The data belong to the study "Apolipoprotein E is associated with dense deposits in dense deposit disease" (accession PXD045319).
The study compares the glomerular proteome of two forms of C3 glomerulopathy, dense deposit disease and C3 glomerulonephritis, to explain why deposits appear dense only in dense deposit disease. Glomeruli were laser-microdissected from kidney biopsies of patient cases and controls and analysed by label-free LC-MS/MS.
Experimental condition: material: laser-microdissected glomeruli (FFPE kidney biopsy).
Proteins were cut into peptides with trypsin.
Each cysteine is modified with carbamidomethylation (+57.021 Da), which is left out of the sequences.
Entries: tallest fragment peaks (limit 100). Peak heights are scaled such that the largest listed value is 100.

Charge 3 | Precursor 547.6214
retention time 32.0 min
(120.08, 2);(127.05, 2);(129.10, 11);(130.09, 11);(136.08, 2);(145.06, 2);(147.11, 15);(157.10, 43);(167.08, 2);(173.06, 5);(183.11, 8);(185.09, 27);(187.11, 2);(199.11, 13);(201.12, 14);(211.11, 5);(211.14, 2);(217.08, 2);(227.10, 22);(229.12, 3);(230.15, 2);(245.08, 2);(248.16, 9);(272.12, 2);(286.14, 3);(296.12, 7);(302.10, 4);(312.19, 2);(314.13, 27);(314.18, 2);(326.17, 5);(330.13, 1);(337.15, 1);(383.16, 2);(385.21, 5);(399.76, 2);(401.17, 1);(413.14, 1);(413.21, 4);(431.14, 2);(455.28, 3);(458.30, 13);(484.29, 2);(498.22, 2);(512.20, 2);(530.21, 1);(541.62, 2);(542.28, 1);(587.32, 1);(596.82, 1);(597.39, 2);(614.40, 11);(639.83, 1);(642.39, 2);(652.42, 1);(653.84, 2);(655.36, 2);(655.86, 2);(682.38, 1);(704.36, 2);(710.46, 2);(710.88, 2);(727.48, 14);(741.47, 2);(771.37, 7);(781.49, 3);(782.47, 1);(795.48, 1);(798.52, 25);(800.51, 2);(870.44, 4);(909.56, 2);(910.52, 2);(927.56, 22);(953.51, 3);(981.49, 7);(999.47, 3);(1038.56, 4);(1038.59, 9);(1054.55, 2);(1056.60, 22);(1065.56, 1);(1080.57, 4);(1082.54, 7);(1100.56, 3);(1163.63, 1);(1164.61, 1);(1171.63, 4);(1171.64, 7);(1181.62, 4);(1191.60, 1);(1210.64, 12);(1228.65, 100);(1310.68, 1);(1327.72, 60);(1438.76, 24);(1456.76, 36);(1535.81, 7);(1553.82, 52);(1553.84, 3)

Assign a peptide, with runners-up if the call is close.
SPEVGDEEALRPLTK (prob. 0.99)

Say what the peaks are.
147.11 (y1) | 248.16 (y2) | 458.30 (y4) | 614.40 (y5) | 727.48 (y6) | 798.52 (y7) | 399.76 (y7++) | 927.56 (y8) | 1056.60 (y9) | 1171.63 (y10) | 1228.65 (y11) | 1327.72 (y12) | 1456.76 (y13) | 1553.82 (y14) | 185.09 (b2) | 314.13 (b3) | 413.21 (b4) | 129.10 (y1-H2O) | 130.09 (y1-NH3) | 230.15 (y2-H2O) | 710.46 (y6-NH3) | 781.49 (y7-NH3) | 909.56 (y8-H2O) | 455.28 (y8-H2O++) | 1038.59 (y9-H2O) | 1210.64 (y11-H2O) | 655.36 (y12-H2O++) | 655.86 (y12-NH3++) | 1438.76 (y13-H2O) | 1535.81 (y14-H2O) | 167.08 (b2-H2O) | 296.12 (b3-H2O) | 157.10 (a2) | 286.14 (a3) | 385.21 (a4) | 541.62 (precursor-H2O+++) | 145.06 (GD-CO internal) | 173.06 (GD internal) | 199.11 (PE-CO internal) | 201.12 (EV-CO internal) | 211.11 (EV-H2O internal) | 211.14 (PL internal) | 217.08 (DE-CO internal) | 227.10 (PE internal) | 229.12 (EV internal) | 245.08 (DE internal) | 272.12 (VGD internal) | 302.10 (GDE internal) | 312.19 (PLT internal) | 326.17 (PEV internal) | 330.13 (EEA internal) | 401.17 (EVGD internal) | 431.14 (GDEE internal) | 498.22 (PEVGD internal)